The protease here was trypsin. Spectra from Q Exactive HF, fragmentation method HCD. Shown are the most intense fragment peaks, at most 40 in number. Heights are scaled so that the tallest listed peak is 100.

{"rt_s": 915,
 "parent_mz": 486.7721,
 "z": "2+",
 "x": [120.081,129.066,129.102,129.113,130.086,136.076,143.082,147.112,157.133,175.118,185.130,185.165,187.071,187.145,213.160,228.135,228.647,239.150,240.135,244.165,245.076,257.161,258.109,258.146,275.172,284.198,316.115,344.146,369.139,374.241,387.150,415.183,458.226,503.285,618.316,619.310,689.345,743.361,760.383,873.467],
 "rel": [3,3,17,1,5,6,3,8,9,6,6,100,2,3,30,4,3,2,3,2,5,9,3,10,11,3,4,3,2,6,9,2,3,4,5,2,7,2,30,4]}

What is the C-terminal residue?
Residue: lysine (K).

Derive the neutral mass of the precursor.
The expression (m/z − 1.00728) × 2 evaluates to 971.530 Da.

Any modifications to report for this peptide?
No, nothing to report.

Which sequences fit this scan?
VLAADEVQK (firm)

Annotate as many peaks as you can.
129.102: y1-H2O, 130.086: y1-NH3, 143.082: int(AA), 147.112: y1, 157.133: int(LA-CO), 185.130: int(LA), 185.165: a2, 187.071: int(AD), 213.160: b2, 228.135: int(VQ), 245.076: int(DE), 257.161: y2-H2O, 258.109: int(AAD), 258.146: y2-NH3, 275.172: y2, 284.198: b3, 316.115: int(ADE), 344.146: int(DEV), 374.241: y3, 387.150: int(AADE), 415.183: int(ADEV), 503.285: y4, 618.316: y5, 689.345: y6, 743.361: y7-NH3, 760.383: y7, 873.467: y8